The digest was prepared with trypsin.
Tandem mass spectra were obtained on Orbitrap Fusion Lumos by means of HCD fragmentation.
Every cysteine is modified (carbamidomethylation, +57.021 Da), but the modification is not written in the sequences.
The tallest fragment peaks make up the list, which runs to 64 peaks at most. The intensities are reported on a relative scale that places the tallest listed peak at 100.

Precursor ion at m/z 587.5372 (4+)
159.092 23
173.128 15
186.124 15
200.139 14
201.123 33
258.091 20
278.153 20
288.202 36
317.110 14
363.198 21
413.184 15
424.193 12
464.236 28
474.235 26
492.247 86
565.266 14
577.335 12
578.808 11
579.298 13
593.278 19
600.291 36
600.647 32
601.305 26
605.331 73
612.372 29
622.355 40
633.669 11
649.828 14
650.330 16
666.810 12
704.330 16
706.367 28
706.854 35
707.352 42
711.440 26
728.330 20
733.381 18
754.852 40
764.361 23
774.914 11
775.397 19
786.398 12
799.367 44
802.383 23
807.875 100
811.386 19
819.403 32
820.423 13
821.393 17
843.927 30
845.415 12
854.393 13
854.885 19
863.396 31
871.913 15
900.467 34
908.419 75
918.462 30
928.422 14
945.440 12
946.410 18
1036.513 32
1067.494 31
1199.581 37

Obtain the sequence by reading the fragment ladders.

Neutral precursor mass: 2346.120 Da, from m/z 587.5372 at charge 4+.

We read the y series from the C-terminus, starting from water plus a proton (19.018):
y2 278.153: +259.135 = a gap, perhaps K + M
y3 464.236: +186.083 = W
y4 593.278: +129.042 = E
y5 706.367: +113.089 = L/I
y6 821.393: +115.026 = D
y7 908.419: +87.026 = S
y8 1036.513: +128.094 = K
y9 1199.581: +163.068 = Y
Step from the final y ion to the whole peptide (MH+): 1147.55 = an unread stretch

For the b series, read from the N-terminus and start from a proton (1.007):
b2 200.139: +199.132 = a gap, perhaps A + K
b3 363.198: +163.059 = Y
b4 492.247: +129.049 = E
b5 605.331: +113.084 = L/I
b6 733.381: +128.050 = Q
b7 820.423: +87.042 = S

Given the precursor mass, the b ion at 820.423 and the y ion at 1199.581 break bonds that are 328.13 apart: an unread stretch

Sequence with mass gaps: {199.132}YELQS{328.13}YKSDLEW{259.135}. Mass does not tell L from I, so L stands for either.

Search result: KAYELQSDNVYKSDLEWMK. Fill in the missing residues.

KA accounts for the 199.132 gap (calc. 199.132).
DNV accounts for the 328.13 gap (calc. 328.138).
MK accounts for the 259.135 gap (calc. 259.135).
Peptide mass: 2346.120 Da (calculated).

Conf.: almost certain, 99%
Matched peaks:
  159.092 imm W
  200.139 b2
  278.153 y2
  317.110 int SDN
  363.198 b3
  464.236 y3
  474.235 b4-18
  492.247 b4
  577.335 a5
  593.278 y4
  600.291 y9^2
  605.331 b5
  649.828 y10^2
  650.330 y10^2 M+1
  706.367 y5
  706.854 y11^2
  707.352 y11^2 M+1
  733.381 b6
  764.361 y12^2
  799.367 y13-17^2
  807.875 y13^2
  820.423 b7
  821.393 y6
  863.396 y14-17^2
  871.913 y14^2
  908.419 y7
  1036.513 y8
  1199.581 y9